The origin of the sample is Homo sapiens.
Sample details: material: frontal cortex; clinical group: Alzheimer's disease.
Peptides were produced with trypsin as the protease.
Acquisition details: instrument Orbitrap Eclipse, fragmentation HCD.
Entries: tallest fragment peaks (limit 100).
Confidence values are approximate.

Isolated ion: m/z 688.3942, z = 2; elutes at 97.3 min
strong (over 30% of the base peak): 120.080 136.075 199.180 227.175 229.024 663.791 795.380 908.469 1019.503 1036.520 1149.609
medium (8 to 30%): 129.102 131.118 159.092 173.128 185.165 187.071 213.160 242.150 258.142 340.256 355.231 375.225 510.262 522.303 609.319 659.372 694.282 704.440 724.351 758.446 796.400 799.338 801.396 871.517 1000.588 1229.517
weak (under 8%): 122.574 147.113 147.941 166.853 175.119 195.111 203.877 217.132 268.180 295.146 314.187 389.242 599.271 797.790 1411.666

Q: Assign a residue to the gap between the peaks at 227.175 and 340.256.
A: The observed gap, 113.081, agrees with the residue mass of leucine or isoleucine (L/I), 113.084.

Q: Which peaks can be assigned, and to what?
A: 147.113: y1 +K, 375.225: y3 +VE, 609.319: y5 +SF, 724.351: y6 +D, 795.380: y7 +A, 908.469: y8 +L, 1036.520: y9 +Q, 1149.609: y10 +I, 227.175: b2 +LL, 340.256: b3 +I, 129.102: y1-18, 258.142: y2-18, 1019.503: y9-17, 510.262: y9-17^2+, 199.180: a2, 187.071: int. AD, 242.150: int. IQ, 355.231: int. LIQ, 120.080: imm F

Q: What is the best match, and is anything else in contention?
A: LLIQLADSFVEK
Posterior probability: 0.99